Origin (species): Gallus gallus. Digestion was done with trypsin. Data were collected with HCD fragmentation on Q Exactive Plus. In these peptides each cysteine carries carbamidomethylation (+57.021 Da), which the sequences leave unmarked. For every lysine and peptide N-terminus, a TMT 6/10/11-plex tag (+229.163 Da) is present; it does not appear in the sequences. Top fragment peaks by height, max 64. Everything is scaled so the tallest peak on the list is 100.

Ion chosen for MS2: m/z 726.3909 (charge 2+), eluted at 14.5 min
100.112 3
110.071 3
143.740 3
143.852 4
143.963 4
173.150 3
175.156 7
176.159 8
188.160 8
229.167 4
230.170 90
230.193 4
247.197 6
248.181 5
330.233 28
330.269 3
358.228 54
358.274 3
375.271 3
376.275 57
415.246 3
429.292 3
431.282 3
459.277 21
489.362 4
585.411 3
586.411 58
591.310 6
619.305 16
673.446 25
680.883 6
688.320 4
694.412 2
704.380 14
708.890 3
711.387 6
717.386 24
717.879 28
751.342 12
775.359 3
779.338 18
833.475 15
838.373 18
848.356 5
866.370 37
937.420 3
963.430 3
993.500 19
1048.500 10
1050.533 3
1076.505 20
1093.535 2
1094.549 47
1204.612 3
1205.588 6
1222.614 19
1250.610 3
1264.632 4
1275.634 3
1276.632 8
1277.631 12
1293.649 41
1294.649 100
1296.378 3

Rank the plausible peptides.
QTCCSPLK (99%)

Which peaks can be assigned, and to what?
376.275 [y1+], 489.362 [y2+], 586.411 [y3+], 673.446 [y4+], 833.475 [y5+], 993.500 [y6+], 1094.549 [y7+], 358.228 [b1+], 459.277 [b2+], 619.305 [b3+], 779.338 [b4+], 866.370 [b5+], 963.430 [b6+], 1076.505 [b7+], 848.356 [b5-H2O+], 330.233 [a1+], 431.282 [a2+], 591.310 [a3+], 751.342 [a4+], 838.373 [a5+], 717.386 [precursor-H2O++], 717.879 [precursor-NH3++], 230.170 [whole tag]

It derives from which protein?
Alpha1 integrin (O42094), residues 536 to 543 (shared; other genes: 1).

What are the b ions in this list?
b1, b2, b3, b4, b5, b6 and b7.

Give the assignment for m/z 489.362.
The ion at m/z 489.362 is y2+, corresponding to the last 2 residues (LK), charge 1+.

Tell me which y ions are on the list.
y1, y2, y3, y4, y5, y6 and y7.